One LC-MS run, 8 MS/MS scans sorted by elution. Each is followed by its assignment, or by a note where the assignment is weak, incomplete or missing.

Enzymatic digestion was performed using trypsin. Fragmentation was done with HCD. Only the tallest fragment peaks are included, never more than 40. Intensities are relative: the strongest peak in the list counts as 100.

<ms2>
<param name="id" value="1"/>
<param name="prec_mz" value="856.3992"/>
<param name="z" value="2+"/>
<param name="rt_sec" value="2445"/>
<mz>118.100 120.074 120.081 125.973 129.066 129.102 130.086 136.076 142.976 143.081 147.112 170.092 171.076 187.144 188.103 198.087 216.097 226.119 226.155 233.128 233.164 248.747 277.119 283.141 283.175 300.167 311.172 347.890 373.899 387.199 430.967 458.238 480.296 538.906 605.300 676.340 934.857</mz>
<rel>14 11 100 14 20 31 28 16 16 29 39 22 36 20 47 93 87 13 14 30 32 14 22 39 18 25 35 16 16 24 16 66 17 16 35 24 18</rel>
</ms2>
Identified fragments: y1 +K (147.112) | y2 +H(ox) (300.167) | y3 +S (387.199) | y4 +A (458.238) | y6 +AF (676.340) | b2 +NT (216.097) | b5 +IFE (605.300) | y1-H2O (129.102) | y1-NH3 (130.086) | y2-NH3 (283.141) | b2-H2O (198.087) | b3-H2O (311.172) | a2 (188.103) | AA internal (143.081) | FE internal (277.119) | imm. F (120.081)
Candidates, best first:
1) NTIFESGTDAAFASH(ox)K	40%
2) anything else	60%

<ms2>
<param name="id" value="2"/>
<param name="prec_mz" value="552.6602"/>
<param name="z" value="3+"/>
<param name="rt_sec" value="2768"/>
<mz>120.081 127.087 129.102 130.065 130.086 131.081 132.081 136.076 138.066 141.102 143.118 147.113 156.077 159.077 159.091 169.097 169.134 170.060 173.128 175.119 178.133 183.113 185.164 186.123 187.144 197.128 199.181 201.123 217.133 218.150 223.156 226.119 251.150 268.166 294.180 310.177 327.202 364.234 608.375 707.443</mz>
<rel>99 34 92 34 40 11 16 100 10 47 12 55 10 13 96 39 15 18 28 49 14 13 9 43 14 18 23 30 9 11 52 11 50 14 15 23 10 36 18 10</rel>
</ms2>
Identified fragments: y1 +K (147.113) | y2 +Y (310.177) | y4 +K(cam)L (608.375) | y5 +V (707.443) | b3 +LLH (364.234) | y1-H2O (129.102) | y1-NH3 (130.086) | a2 (199.181) | imm. Y (136.076) | imm. W (159.091)
Candidates, best first:
1) LLHLSAQWVK(cam)LYK	40%
2) anything else	60%

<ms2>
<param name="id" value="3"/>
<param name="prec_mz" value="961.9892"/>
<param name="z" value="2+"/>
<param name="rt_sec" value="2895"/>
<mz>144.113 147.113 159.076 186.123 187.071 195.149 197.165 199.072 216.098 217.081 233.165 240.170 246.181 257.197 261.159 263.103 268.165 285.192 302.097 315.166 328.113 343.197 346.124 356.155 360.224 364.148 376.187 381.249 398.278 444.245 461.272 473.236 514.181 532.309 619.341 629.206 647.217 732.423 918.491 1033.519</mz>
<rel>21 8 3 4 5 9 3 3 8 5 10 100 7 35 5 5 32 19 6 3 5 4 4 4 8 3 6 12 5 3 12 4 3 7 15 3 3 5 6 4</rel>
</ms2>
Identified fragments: y1 +K (147.113) | y2 +V (246.181) | y3 +N (360.224) | y4 +T (461.272) | y5 +A (532.309) | y6 +S (619.341) | y7 +I (732.423) | y9 +GE (918.491) | y10 +D (1033.519) | b2 +K(carb)I (285.192) | b3 +L (398.278) | y3-NH3 (343.197) | y4-NH3 (444.245) | b2-NH3 (268.165) | b3-NH3 (381.249) | a1 (144.113) | a2 (257.197) | SA internal (159.076) | GE internal (187.071) | DT-H2O internal (199.072) | TN internal (216.098) | DT internal (217.081) | LF-CO internal (233.165) | LF internal (261.159) | FD internal (263.103) | EDG internal (302.097) | TNV internal (315.166) | DTE-H2O internal (328.113) | DTE internal (346.124) | FDT internal (364.148) | LFD internal (376.187)
Candidates, best first:
1) K(carb)ILFDTEDGEISATNVK	65%
2) (carb)-KILFDTEDGEISATNVK	25%
The doubt is over which residue is modified.

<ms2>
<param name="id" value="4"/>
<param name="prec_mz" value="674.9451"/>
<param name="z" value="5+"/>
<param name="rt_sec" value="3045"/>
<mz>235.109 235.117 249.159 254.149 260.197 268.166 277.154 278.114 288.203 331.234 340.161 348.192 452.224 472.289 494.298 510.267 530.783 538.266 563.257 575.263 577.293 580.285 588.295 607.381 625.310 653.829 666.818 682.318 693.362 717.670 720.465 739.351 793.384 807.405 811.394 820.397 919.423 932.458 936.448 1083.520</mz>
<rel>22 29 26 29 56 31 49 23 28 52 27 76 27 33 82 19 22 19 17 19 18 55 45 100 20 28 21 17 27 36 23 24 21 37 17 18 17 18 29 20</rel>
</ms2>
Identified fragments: y2 +LK (260.197) | y3 +A (331.234) | y4 +Y (494.298) | y5 +I (607.381) | y6 +I (720.465) | b5 (538.266) | b7 +GS (682.318) | b9 +LH (932.458) | b10++ +K (530.783) | b11++ +N(deam) (588.295) | b15++ (820.397) | b17+++ +PH (625.310) | b19+++ +YN (717.670) | b21+++ +LN (793.384) | b3-H2O (254.149) | b15-H2O++ (811.394) | a5 (510.267) | YA internal (235.109) | PH internal (235.117) | IY-CO internal (249.159) | IY internal (277.154) | YN internal (278.114) | IYA internal (348.192) | HKN(deam)A internal (452.224) | PHYNLN internal (739.351)
Candidates, best first:
1) LSAEHGSLHKN(deam)AM(ox)FVPHYNLNANSIIYALK via the M+1 peak	85%
2) anything else	15%

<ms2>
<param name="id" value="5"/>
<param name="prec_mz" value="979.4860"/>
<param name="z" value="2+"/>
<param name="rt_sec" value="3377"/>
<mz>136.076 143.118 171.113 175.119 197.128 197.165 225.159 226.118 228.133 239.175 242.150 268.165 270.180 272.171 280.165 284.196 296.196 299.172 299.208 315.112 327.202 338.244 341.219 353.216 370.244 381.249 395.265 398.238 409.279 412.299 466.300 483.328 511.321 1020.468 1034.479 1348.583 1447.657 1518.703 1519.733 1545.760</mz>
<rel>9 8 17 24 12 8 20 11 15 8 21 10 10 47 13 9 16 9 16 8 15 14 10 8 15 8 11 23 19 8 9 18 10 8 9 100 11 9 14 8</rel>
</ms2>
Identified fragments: y1 +R (175.119) | y2 +P (272.171) | y8 (1034.479) | y11 +PGC(cam) (1348.583) | y12 +V (1447.657) | b3 +GVL (270.180) | b4 +G (327.202) | b6 +LA (511.321) | a4 (299.208) | a6 (483.328) | GLA internal (242.150) | AVP internal (268.165) | LGL internal (284.196) | PGC(cam) internal (315.112) | GLAV internal (341.219) | LAVP internal (381.249) | imm. Y (136.076)
Candidates, best first:
1) GVLGLAVPGC(cam)PETYEE(me)PR	10%
2) GVLGLAVPGC(cam)PE(me)TYEEPR	10%
3) GVLGLAVPGC(cam)PETYE(me)EPR	10%
4) anything else	70%
The doubt is over which residue is modified.

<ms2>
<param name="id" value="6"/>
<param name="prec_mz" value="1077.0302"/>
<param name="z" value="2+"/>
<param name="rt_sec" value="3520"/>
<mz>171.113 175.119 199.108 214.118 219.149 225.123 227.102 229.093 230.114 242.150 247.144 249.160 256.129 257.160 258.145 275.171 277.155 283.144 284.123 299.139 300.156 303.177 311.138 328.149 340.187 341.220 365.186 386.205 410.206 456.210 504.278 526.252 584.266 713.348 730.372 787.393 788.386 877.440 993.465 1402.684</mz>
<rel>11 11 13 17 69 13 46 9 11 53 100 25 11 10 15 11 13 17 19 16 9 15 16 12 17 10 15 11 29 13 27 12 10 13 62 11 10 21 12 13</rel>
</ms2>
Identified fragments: y2 +QK (275.171) | y4 +TQ (504.278) | y6 +PE (730.372) | y7 +F (877.440) | y11 (1402.684) | b2 +VF (247.144) | b3 +Y (410.206) | y2-H2O (257.160) | y2-NH3 (258.145) | y3-NH3 (386.205) | y6-NH3 (713.348) | a2 (219.149) | LG internal (171.113) | PE-CO internal (199.108) | PE internal (227.102) | GGN internal (229.093) | TQ internal (230.114) | YL-CO internal (249.160) | YL internal (277.155) | FY-CO internal (283.144) | IE(cam) internal (300.156) | FY internal (311.138) | PET internal (328.149) | PEI internal (340.187) | PETQ internal (456.210) | PEIE(cam) internal (526.252) | PETQQ internal (584.266)
Candidates, best first:
1) VFYLGGNPEIE(cam)FPETQQK	20%
2) VFYLGGNPE(cam)IEFPETQQK	20%
3) anything else	60%
The doubt is over which residue is modified.

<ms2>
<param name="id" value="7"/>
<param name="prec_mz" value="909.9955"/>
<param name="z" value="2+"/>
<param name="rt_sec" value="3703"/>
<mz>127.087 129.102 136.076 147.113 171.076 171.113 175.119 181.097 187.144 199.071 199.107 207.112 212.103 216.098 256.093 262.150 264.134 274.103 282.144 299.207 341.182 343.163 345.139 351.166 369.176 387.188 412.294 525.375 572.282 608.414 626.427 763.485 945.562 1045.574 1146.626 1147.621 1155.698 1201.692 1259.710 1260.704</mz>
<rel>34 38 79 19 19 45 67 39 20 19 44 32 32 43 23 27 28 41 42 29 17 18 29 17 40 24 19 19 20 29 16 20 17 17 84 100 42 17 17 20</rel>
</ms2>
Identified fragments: none
Candidates, best first: unassigned

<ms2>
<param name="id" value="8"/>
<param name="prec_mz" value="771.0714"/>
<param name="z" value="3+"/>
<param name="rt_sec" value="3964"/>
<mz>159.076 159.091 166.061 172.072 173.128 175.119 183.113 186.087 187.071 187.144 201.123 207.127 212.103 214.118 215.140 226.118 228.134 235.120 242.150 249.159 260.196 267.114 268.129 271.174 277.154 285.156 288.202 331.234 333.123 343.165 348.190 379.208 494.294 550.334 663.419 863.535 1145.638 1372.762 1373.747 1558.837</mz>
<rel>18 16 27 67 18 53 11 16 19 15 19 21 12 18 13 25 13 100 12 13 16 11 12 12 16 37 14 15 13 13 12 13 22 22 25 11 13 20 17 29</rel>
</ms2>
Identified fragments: y1 +R (175.119) | y2 +I (288.202) | y4 +YV (550.334) | y5 +L (663.419) | y7 +SL (863.535) | y10 +N(-nh3)AN (1145.638) | y12 +NI (1372.762) | y13 +W (1558.837) | b2 +NG (172.072) | b3 +I (285.156) | y2-NH3 (271.174) | b3-NH3 (268.129) | IYA internal (348.190) | imm. W (159.091)
Candidates, best first:
1) NGIYAPHWNIN(-nh3)ANSLLYVIR	35%
2) NGIYAPHWNINAN(-nh3)SLLYVIR	35%
3) anything else	30%
The doubt is over which residue is modified.